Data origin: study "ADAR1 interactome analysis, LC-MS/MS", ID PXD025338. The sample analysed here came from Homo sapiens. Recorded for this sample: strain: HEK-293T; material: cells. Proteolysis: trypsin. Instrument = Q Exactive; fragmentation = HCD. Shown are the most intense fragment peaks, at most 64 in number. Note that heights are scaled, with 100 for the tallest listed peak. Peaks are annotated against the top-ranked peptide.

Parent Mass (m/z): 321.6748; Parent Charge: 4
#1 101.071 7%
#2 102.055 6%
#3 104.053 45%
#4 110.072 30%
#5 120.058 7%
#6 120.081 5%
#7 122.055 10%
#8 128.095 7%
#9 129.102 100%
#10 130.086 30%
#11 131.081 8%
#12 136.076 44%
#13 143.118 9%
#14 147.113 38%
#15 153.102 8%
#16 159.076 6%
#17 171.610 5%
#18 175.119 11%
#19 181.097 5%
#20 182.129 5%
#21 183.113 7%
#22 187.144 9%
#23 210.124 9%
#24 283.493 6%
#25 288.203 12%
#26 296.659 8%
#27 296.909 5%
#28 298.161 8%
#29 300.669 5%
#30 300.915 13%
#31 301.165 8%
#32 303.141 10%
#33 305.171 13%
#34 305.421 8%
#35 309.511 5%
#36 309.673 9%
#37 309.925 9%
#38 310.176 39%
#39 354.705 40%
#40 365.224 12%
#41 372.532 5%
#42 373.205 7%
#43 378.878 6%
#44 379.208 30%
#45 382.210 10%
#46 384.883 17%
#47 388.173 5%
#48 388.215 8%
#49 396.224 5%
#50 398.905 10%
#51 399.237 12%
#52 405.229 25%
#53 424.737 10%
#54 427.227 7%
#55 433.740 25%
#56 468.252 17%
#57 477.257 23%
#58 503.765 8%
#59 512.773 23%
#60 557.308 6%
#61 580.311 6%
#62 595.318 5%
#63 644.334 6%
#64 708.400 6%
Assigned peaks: {"y1 +K": 147.113, "y2 +Y": 310.176, "y4 +RE": 595.318, "y4++": 298.161, "y5 +L": 708.400, "y5++": 354.705, "y6++ +T": 405.229, "y7++ +G": 433.740, "y8++ +S": 477.257, "y9++ +A": 512.773, "y10+++ +K": 384.883, "y1-H2O": 129.102, "y1-NH3": 130.086, "y6-H2O++": 396.224, "y7-H2O++": 424.737, "y8-H2O++": 468.252, "y9-H2O++": 503.765, "internal AS-CO": 131.081, "internal AS": 159.076, "internal LRE": 399.237, "imm E": 102.055, "imm M": 104.053, "imm Y": 136.076}
Suggested sequence: MKASGTLREYK
ID confidence: secure
Next best: nothing close
Mods: none | Formula: C55H94N16O17S | Precursor mass error: -0.2 ppm | Share of listed intensity explained: 60% | Species: Homo sapiens | Order not shown by the fragments: R8-E9